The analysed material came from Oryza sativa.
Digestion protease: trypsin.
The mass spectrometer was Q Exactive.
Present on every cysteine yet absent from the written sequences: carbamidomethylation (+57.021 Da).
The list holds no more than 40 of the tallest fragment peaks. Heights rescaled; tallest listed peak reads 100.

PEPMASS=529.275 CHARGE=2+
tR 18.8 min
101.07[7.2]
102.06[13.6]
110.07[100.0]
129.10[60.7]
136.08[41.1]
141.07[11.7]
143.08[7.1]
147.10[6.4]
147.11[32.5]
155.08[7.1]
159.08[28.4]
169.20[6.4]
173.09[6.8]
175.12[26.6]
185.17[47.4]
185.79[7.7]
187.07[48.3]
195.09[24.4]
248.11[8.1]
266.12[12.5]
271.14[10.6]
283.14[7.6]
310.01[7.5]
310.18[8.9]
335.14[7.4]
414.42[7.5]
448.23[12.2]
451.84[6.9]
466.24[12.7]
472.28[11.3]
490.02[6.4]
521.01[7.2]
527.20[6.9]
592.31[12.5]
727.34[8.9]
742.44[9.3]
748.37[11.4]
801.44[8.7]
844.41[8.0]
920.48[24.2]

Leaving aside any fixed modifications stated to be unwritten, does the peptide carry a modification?
Modifications to report: none.

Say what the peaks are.
- 147.11: y1
- 310.18: y2
- 592.31: y5
- 920.48: y9
- 195.09: b2
- 266.12: b3
- 466.24: b5
- 748.37: b8
- 129.10: y1-H2O
- 248.11: b3-H2O
- 335.14: b4-H2O
- 448.23: b5-H2O
- 141.07: internal-AS-H2O
- 159.08: internal-AS
- 283.14: internal-PAN
- 110.07: imm. H
- 136.08: imm. Y

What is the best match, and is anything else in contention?
1. HGASLPANYK (0.99)

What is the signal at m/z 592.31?
m/z 592.31 = y5; the last 5 residues (PANYK), charge 1+.

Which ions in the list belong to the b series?
b2, b3, b5 and b8.

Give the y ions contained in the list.
y1, y2, y5 and y9.